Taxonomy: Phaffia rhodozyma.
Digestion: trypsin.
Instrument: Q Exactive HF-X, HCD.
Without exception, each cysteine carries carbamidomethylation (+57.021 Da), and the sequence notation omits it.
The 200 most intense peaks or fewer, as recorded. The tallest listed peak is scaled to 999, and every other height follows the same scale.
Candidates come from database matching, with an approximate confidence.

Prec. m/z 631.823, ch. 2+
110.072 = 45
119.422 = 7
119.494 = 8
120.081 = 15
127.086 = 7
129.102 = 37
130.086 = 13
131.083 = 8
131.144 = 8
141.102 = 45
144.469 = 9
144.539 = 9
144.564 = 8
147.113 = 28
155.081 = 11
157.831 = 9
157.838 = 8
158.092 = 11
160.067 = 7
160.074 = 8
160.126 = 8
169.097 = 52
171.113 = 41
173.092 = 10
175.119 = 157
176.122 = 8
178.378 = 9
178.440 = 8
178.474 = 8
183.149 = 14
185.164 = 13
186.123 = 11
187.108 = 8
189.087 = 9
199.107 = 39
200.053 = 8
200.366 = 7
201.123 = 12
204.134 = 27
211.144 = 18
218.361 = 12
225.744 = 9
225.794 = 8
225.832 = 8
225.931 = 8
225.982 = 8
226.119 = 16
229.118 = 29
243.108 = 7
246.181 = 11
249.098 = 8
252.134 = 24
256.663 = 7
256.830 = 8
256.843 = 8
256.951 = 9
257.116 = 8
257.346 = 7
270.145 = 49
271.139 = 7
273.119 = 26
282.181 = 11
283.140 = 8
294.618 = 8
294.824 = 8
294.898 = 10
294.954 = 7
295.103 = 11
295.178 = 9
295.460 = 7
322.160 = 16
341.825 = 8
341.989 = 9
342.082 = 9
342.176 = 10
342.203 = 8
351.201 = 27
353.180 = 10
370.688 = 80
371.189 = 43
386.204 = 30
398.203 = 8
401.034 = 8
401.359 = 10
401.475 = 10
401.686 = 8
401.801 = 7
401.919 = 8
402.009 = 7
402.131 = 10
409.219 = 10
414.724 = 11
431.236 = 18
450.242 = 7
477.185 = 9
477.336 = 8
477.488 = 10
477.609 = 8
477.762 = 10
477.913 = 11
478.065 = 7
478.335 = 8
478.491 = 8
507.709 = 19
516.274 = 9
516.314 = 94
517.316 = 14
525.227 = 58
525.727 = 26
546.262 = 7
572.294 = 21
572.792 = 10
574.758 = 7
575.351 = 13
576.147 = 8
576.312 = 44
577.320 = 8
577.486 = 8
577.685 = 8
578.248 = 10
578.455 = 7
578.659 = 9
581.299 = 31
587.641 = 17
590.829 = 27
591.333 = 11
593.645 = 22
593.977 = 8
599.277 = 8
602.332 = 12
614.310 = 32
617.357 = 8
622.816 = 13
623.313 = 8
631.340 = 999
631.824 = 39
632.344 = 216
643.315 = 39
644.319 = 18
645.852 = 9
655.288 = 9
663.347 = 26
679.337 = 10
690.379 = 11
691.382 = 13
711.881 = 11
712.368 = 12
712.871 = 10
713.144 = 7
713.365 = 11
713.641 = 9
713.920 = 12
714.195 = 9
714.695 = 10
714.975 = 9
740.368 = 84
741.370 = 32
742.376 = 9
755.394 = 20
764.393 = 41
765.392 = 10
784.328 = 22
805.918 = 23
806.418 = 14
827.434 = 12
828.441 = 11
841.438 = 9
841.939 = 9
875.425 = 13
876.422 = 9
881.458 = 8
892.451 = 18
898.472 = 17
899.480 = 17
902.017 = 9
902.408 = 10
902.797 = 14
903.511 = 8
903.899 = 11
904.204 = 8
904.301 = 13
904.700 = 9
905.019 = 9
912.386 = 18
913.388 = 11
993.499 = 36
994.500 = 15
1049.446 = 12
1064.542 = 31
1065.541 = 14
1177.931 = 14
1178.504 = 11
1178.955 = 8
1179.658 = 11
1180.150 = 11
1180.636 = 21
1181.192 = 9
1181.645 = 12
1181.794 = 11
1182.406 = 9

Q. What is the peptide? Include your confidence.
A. TPATQTSPQFGK
Estimated confidence: confident, 99%
Lower-ranked matches: none

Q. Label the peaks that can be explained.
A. F immonium 120.081, y1-H2O 129.102, y1-NH3 130.086, y1 147.113, a2 171.113, y2-H2O 186.123, y2-NH3 187.108, b2 199.107, y2 204.134, b3-H2O 252.134, b3 270.145, y3 351.201, b4-H2O 353.180, int. PATQ 398.203, y11-H2O 2+ 572.294, y11-H2O 2+ M+1 572.792, y5 576.312, y5 M+1 577.320, y11 2+ 581.299, precursor-H2O 2+ 622.816, precursor-H2O 2+ M+1 623.313, precursor 2+ 631.824, y6 663.347, y7 764.393, y7 M+1 765.392, y8-NH3 875.425, y8-NH3 M+1 876.422, y8 892.451, y9 993.499, y9 M+1 994.500, y10 1064.542, y10 M+1 1065.541

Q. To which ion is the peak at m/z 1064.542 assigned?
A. m/z 1064.542 corresponds to y10, i.e. the last 10 residues (ATQTSPQFGK), charge 1+.

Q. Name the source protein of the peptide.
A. DNA-binding proteins Bright/BRCAA1/RBP1 and related proteins containing BRIGHT domain (A0A0F7SNF1), residues 1015 to 1026.

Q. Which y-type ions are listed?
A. y1, y2, y3, y5, y6, y7, y8, y9, y10 and y11.

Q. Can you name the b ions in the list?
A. b2 and b3.